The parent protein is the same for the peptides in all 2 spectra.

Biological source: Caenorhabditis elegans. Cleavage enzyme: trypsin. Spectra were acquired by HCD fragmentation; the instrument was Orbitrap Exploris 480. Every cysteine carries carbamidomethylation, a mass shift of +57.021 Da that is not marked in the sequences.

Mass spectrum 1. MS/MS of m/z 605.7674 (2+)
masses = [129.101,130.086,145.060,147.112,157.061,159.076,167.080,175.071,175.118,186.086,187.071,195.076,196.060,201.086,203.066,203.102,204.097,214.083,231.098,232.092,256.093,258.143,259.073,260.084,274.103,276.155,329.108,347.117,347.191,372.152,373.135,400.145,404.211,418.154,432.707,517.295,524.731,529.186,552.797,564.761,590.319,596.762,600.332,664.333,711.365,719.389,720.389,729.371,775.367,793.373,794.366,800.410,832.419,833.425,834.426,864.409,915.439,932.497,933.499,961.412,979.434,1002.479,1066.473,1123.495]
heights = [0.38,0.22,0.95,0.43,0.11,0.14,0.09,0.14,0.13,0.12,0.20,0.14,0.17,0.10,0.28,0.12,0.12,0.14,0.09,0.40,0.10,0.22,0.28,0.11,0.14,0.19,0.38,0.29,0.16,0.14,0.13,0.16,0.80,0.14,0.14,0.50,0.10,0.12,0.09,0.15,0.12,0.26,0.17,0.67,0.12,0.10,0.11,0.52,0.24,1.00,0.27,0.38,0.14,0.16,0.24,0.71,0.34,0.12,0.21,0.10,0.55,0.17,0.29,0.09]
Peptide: SGSDAEM[Oxidation]LGAEK
Match probability: 99%
Annotation: 147.112 = y1, 276.155 = y2, 347.191 = y3, 404.211 = y4, 517.295 = y5, 664.333 = y6, 793.373 = y7, 864.409 = y8, 432.707 = y8²⁺, 979.434 = y9, 1066.473 = y10, 1123.495 = y11, 145.060 = b2, 232.092 = b3, 347.117 = b4, 418.154 = b5, 129.101 = y1-H2O, 130.086 = y1-NH3, 258.143 = y2-H2O, 600.332 = y6-CH4SO, 729.371 = y7-CH4SO, 775.367 = y7-H2O, 800.410 = y8-CH4SO, 915.439 = y9-CH4SO, 524.731 = y10-H2O²⁺, 214.083 = b3-H2O, 329.108 = b4-H2O, 400.145 = b5-H2O, 529.186 = b6-H2O, 204.097 = a3, 596.762 = prec-H2O²⁺, 159.076 = int(DA-CO), 175.071 = int(SD-CO), 187.071 = int(DA), 201.086 = int(AE), 203.066 = int(SD), 256.093 = int(SDA-H2O), 274.103 = int(SDA)

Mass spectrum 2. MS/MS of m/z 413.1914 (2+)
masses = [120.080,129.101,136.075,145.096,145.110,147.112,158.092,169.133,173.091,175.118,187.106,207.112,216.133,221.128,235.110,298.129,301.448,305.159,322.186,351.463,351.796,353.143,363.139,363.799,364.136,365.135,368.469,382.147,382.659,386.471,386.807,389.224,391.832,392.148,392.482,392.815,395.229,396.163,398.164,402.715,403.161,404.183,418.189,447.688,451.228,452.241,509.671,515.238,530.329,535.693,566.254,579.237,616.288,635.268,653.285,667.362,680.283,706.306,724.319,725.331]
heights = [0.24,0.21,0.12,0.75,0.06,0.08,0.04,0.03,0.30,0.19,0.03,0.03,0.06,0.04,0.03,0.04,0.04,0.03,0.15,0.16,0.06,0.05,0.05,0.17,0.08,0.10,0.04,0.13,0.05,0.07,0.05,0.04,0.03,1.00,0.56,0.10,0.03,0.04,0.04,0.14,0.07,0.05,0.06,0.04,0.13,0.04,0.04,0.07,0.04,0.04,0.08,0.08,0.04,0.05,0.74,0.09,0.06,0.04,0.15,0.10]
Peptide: TASDEFR
Match probability: 99%
Annotation: 175.118 = y1, 322.186 = y2, 451.228 = y3, 566.254 = y4, 653.285 = y5, 724.319 = y6, 173.091 = b2, 158.092 = y1-NH3, 305.159 = y2-NH3, 635.268 = y5-H2O, 706.306 = y6-H2O, 145.096 = a2, 404.183 = prec-H2O²⁺, 120.080 = Imm-F

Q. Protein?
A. Nucleoporin_N domain-containing protein (npp-8, Q95Y15).

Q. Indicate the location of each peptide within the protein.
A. SGSDAEMLGAEK (919-930), TASDEFR (1247-1253).

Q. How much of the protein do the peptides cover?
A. Of 1340 residues, they cover 19 (1%).